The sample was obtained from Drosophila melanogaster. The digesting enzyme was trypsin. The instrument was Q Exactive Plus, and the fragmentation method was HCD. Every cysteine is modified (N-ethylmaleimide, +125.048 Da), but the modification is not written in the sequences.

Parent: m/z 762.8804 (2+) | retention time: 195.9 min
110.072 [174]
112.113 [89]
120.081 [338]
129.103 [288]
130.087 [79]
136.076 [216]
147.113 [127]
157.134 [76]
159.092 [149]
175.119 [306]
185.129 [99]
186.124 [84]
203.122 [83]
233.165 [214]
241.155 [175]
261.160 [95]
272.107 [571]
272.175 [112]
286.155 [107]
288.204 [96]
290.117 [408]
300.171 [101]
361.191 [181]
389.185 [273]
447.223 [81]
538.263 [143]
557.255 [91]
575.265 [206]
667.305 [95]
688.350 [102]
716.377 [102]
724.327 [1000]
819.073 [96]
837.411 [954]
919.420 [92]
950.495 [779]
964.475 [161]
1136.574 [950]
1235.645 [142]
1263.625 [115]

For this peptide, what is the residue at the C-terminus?
It is arginine (R).

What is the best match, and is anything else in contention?
ASMVWIIGEYAER
P(correct): 0.99

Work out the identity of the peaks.
175.119 = y1, 538.263 = y4, 667.305 = y5, 724.327 = y6, 837.411 = y7, 950.495 = y8, 1136.574 = y9, 1235.645 = y10, 290.117 = b3, 389.185 = b4, 575.265 = b5, 688.350 = b6, 272.107 = b3-H2O, 557.255 = b5-H2O, 361.191 = a4, 272.175 = WI-CO internal, 286.155 = VW internal, 300.171 = WI internal, 136.076 = imm Y, 159.092 = imm W